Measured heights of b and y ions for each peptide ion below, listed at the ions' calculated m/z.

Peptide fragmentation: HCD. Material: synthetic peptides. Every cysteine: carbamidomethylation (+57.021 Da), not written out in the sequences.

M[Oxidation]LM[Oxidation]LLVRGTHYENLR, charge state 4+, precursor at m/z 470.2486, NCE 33
175.119   44 [y1];
261.127   18 [b2];
288.203   12 [y2];
347.680   11 [y5++];
382.532   8 [y9+++];
402.246   57 [y3];
415.555   15 [y10+++];
416.209   11 [y6++];
453.249   50 [y11+++];
490.944   45 [y12+++];
524.288   11 [b9++];
531.289   100 [y4];
539.956   53 [y13+++];
573.294   12 [y9++];
577.651   13 [y14+++];
622.828   41 [y10++];
679.370   77 [y11++];
694.352   82 [y5];
735.912   80 [y12++];
809.430   9 [y13++];
831.411   6 [y6];
1047.569   5 [b9]

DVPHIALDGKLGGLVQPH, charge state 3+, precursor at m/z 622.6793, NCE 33
156.077   25 [y1];
215.103   8 [b2];
253.130   100 [y2];
312.155   2 [b3];
381.188   8 [y3];
410.737   2 [y8++];
449.214   13 [b4];
474.785   3 [y9++];
480.257   8 [y4];
503.296   15 [y10++];
560.809   4 [y11++];
562.298   10 [b5];
580.327   5 [b11++];
593.341   3 [y5];
608.838   1 [b12++];
617.351   6 [y12++];
633.336   8 [b6];
650.362   9 [y6];
652.870   20 [y13++];
693.891   2 [b14++];
707.383   37 [y7];
709.412   21 [y14++];
743.425   2 [b15++];
746.420   4 [b7];
777.941   7 [y15++];
807.454   1 [b16++];
820.468   18 [y8];
826.468   9 [y16++];
861.446   6 [b8];
918.468   5 [b9];
1005.584   3 [y10];
1046.563   3 [b10];
1120.611   2 [y11];
1233.695   1 [y12];
1304.732   3 [y13]

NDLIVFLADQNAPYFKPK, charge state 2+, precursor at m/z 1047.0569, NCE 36
147.113   3 [y1];
230.077   44 [b2];
244.166   15 [y2];
343.161   100 [b3];
372.261   7 [y3];
456.245   22 [b4];
519.329   4 [y4];
555.314   5 [b5];
702.382   1 [b6];
779.445   20 [y6];
850.482   4 [y7];
964.525   3 [y8];
1092.584   2 [y9];
1207.611   4 [y10];
1278.648   6 [y11];
1391.732   5 [y12];
1538.800   5 [y13];
1637.869   3 [y14]

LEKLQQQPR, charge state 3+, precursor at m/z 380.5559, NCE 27
136.589   2 [y2++];
175.119   12 [y1];
243.134   10 [b2];
272.172   60 [y2];
306.689   1 [b5++];
370.719   3 [b6++];
371.229   16 [b3];
385.219   2 [y6++];
400.230   28 [y3];
449.267   78 [y7++];
483.274   3 [b8++];
484.313   3 [b4];
513.788   100 [y8++];
528.289   43 [y4];
612.372   4 [b5];
656.347   47 [y5];
740.430   2 [b6];
769.432   54 [y6]

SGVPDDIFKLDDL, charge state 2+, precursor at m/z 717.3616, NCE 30
132.102   13 [y1];
145.061   4 [b2];
244.129   16 [b3];
247.129   10 [y2];
362.156   3 [y3];
475.240   3 [y4];
595.801   100 [y10++];
603.335   18 [y5];
645.335   4 [y11++];
750.403   25 [y6];
863.487   7 [y7];
978.514   13 [y8];
1093.541   13 [y9];
1190.594   30 [y10]

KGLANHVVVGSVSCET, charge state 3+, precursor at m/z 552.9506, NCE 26
120.066   67 [y1];
249.108   13 [y2];
311.177   17 [b6++];
360.711   53 [b7++];
409.139   9 [y3];
410.245   57 [b8++];
459.780   32 [b9++];
488.290   27 [b10++];
496.171   7 [y4];
531.806   100 [b11++];
581.341   45 [b12++];
621.347   34 [b6];
624.857   64 [b13++];
704.872   27 [b14++];
720.415   20 [b7];
769.393   40 [b15++];
819.484   22 [b8];
918.552   14 [b9];
975.573   3 [b10];
1062.605   6 [b11];
1161.674   5 [b12];
1248.706   4 [b13]

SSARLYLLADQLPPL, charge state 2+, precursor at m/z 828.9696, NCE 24
229.155   6 [y2];
326.207   100 [y3];
439.292   2 [y4];
609.828   3 [b11++];
666.370   3 [b12++];
714.896   2 [b13++];
791.441   1 [b7];
904.525   3 [b8];
975.562   2 [b9];
1090.589   1 [b10];
1218.648   3 [b11];
1331.732   41 [b12]

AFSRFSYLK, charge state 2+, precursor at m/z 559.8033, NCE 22
147.113   67 [y1];
219.113   5 [b2];
260.197   22 [y2];
423.260   4 [y3];
430.208   9 [b7++];
450.751   3 [y7++];
486.751   5 [b8++];
524.285   4 [y8++];
696.346   8 [b6];
859.410   50 [b7];
900.494   8 [y7];
972.494   100 [b8]

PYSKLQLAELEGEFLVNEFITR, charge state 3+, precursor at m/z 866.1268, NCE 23
175.119   18 [y1];
276.167   18 [y2];
389.251   9 [y3];
515.782   18 [b9++];
536.319   18 [y4];
569.816   9 [y9++];
572.324   18 [b10++];
636.845   27 [b11++];
665.362   36 [y5];
717.393   18 [b6];
729.877   55 [b13++];
779.405   73 [y6];
803.412   55 [b14++];
830.477   18 [b7];
859.954   27 [b15++];
878.473   100 [y7];
901.514   18 [b8];
909.488   18 [b16++];
991.557   55 [y8];
1030.557   18 [b9];
1031.031   9 [b18++];
1138.625   36 [y9];
1143.641   9 [b10];
1272.683   18 [b11];
1324.690   36 [y11];
1453.732   18 [y12];
1458.747   9 [b13]

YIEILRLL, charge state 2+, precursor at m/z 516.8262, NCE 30
245.186   2 [y2];
277.155   22 [b2];
394.737   1 [b6++];
401.287   6 [y3];
406.197   9 [b3];
514.371   16 [y4];
627.455   22 [y5];
756.498   100 [y6];
788.466   1 [b6];
869.582   8 [y7]

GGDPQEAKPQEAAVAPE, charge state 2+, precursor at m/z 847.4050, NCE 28
245.113   100 [y2];
316.150   23 [y3];
455.188   1 [b5];
569.262   1 [b11++];
584.231   4 [b6];
604.781   5 [b12++];
640.299   15 [b13++];
655.268   10 [b7];
689.833   7 [b14++];
725.352   5 [b15++];
783.363   4 [b8];
1137.517   1 [b11];
1208.554   2 [b12];
1279.591   4 [b13];
1378.660   10 [b14];
1449.697   23 [b15]